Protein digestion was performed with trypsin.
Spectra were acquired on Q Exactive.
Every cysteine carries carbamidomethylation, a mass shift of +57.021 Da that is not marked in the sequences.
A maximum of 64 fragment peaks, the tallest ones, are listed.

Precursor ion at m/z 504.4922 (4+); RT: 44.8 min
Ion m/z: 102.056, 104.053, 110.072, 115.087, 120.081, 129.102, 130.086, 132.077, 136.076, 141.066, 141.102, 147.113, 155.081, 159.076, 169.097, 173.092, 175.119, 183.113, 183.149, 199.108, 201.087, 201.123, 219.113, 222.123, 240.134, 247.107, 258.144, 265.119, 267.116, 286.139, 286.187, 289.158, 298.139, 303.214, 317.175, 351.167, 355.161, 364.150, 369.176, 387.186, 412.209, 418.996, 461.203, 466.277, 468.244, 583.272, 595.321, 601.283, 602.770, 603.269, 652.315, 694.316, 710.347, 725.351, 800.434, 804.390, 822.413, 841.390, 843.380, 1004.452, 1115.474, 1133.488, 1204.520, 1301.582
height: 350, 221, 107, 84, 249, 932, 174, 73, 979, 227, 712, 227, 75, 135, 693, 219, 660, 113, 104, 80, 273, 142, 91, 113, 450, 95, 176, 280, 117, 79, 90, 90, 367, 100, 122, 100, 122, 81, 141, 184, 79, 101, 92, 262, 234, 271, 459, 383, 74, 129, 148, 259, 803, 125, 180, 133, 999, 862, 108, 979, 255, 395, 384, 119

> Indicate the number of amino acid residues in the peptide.
Its length is 16 residues.

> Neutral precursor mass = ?
2013.940 Da, from (m/z − 1.00728) × 4.

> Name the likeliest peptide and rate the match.
EKEVDIPAEYMDEYKR
Confidence in the match: very strong

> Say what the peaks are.
* 102.056 = a1
* 104.053 = imm(M)
* 136.076 = imm(Y)
* 141.102 = PA-CO internal
* 169.097 = PA internal
* 173.092 = AE-CO internal
* 175.119 = y1
* 199.108 = y4+++
* 201.087 = AE internal
* 240.134 = b2-H2O
* 258.144 = b2
* 286.187 = y2-NH3
* 289.158 = y4-H2O++
* 298.139 = PAE internal
* 303.214 = y2
* 364.150 = AEY internal
* 369.176 = b3-H2O
* 387.186 = b3
* 461.203 = PAEY internal
* 466.277 = y3
* 468.244 = b4-H2O
* 583.272 = b5-H2O
* 595.321 = y4
* 601.283 = b5
* 602.770 = y9++
* 710.347 = y5
* 841.390 = y6
* 1004.452 = y7
* 1115.474 = y8-H2O
* 1133.488 = y8
* 1204.520 = y9
* 1301.582 = y10